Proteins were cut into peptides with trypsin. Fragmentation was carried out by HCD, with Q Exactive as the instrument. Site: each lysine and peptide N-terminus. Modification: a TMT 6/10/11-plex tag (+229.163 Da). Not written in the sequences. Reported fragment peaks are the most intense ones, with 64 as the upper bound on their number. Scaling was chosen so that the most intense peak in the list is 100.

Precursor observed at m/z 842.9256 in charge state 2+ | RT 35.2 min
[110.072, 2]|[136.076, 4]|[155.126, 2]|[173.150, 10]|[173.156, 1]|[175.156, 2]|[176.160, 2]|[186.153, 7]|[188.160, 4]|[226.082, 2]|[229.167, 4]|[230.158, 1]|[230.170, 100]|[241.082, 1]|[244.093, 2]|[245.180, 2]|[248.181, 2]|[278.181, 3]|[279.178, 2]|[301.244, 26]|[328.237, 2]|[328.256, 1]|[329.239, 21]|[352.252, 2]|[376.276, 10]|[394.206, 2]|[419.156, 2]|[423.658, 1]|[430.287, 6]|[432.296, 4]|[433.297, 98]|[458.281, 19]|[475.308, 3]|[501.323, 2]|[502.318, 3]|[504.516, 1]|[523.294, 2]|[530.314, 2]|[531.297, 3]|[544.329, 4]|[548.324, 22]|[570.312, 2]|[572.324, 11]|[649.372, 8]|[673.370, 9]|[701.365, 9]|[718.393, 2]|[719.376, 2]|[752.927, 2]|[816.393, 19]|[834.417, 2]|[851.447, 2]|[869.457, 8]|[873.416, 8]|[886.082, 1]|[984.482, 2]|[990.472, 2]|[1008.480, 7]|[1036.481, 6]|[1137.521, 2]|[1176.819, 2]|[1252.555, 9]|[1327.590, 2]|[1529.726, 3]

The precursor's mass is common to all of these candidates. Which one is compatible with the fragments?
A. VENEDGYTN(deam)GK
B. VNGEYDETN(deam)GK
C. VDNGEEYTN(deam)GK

VENEDGYTN(deam)GK, labeled A.

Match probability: 99%
Fragment ions:
y1	376.276
y2	433.297
y3	548.324
y4	649.372
y6	869.457
y7	984.482
b1	329.239
b2	458.281
b3	572.324
b4	701.365
b5	816.393
b6	873.416
b7	1036.481
b8	1137.521
b9	1252.555
y3-H2O	530.314
y3-NH3	531.297
y6-H2O	851.447
a1	301.244
a2	430.287
a3	544.329
a4	673.370
a7	1008.480
p-NH3++	834.417
int. EN-H2O	226.082
int. EN	244.093
Y immonium	136.076
tag ion	230.170